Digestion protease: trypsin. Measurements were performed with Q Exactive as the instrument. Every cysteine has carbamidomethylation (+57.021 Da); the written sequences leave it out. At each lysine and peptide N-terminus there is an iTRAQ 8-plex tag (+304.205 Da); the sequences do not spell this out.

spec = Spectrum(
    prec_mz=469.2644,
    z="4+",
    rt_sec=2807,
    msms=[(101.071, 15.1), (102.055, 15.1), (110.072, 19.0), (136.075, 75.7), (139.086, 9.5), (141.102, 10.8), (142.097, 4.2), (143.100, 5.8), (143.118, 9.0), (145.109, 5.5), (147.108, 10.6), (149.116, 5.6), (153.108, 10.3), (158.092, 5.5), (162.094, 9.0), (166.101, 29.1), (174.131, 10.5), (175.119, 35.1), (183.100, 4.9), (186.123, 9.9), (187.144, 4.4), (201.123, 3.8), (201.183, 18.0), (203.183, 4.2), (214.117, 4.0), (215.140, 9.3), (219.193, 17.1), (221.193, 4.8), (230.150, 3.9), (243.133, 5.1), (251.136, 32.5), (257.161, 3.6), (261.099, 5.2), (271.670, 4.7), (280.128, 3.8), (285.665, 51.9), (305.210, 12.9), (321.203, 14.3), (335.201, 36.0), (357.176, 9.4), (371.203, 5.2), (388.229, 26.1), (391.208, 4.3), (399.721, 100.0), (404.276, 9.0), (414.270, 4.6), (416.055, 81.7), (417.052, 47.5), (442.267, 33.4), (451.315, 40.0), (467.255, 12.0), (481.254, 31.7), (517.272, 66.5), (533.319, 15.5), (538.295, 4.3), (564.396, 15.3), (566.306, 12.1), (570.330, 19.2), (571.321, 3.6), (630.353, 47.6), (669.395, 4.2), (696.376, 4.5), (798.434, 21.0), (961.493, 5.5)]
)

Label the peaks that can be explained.
175.119,y(1)+ +R
388.229,y(3)+ +NV
517.272,y(4)+ +E
630.353,y(5)+ +L
442.267,b(1)+ +H
570.330,b(2)+ +Q
285.665,b(2)++
669.395,b(3)+ +V
335.201,b(3)++
798.434,b(4)+ +E
399.721,b(4)++
961.493,b(5)+ +Y
481.254,b(5)++
566.306,b(7)++ +LG
158.092,y(1)-NH3+
257.161,y(2)-NH3+
371.203,y(3)-NH3+
391.208,b(4)-NH3++
414.270,a(1)+
186.123,internal NV-CO
214.117,internal NV
215.140,internal LE-CO
243.133,internal LE
357.176,internal QVE
101.071,imm. Q
102.055,imm. E
110.072,imm. H
136.075,imm. Y
305.210,cleaved tag

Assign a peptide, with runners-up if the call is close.
HQVEYLGLLENVR
Confidence in the match: very high

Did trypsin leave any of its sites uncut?
None present.

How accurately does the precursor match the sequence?
Referenced to the computed m/z of 469.2664, the error is -4.2 ppm.

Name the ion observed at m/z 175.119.
The peak at m/z 175.119 comes from y(1)+, that is, the last residue (R), charge 1+.